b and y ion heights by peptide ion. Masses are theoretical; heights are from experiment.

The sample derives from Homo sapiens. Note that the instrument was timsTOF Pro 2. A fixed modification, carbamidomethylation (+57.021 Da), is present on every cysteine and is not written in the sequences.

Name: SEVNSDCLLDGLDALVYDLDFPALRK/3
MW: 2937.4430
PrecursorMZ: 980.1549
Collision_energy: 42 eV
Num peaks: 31
217.082 87 b2
316.150 49 b3
366.232 38 y6²⁺
480.287 64 y8²⁺
517.225 100 b5
584.388 76 y5
619.332 12 y10²⁺
632.252 28 b6
668.867 46 y11²⁺
731.456 11 y6
792.283 51 b7
818.441 11 y14²⁺
846.483 14 y7
903.493 45 y16²⁺
905.367 27 b8
959.567 12 y8
961.007 24 y17²⁺
1017.549 26 y18²⁺
1018.451 24 b9
1074.091 12 y19²⁺
1074.594 60 y9
1154.106 32 y20²⁺
1190.499 13 b11
1211.620 32 y21²⁺
1237.658 26 y10
1255.136 68 y22²⁺
1312.157 24 y23²⁺
1336.726 27 y11
1361.691 44 y24²⁺
1602.732 23 b15
1635.874 45 y14

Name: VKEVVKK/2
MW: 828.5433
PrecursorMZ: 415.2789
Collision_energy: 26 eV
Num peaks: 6
228.171 45 b2
374.276 100 y3
456.282 10 b4
473.345 53 y4
602.387 21 y5
730.482 33 y6

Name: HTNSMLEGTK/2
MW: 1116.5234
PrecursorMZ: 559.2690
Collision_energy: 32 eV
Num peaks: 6
305.182 100 y3
353.157 25 b3
434.225 32 y4
684.313 54 b6
765.381 53 y7
879.424 25 y8

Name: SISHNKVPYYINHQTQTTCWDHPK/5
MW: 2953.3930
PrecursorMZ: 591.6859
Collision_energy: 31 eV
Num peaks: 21
244.166 45 y2
381.224 75 y3
425.214 67 b4
496.251 14 y4
513.772 61 b9²⁺
539.257 27 b5
595.304 74 b10²⁺
651.846 73 b11²⁺
667.352 25 b6
682.331 100 y5
708.867 25 b12²⁺
766.421 11 b7
777.397 28 b13²⁺
842.361 29 y6
883.407 11 y14²⁺
943.409 52 y7
1026.537 12 b9
1044.457 24 y8
1046.471 45 y16²⁺
1401.622 47 y11
1416.727 12 b12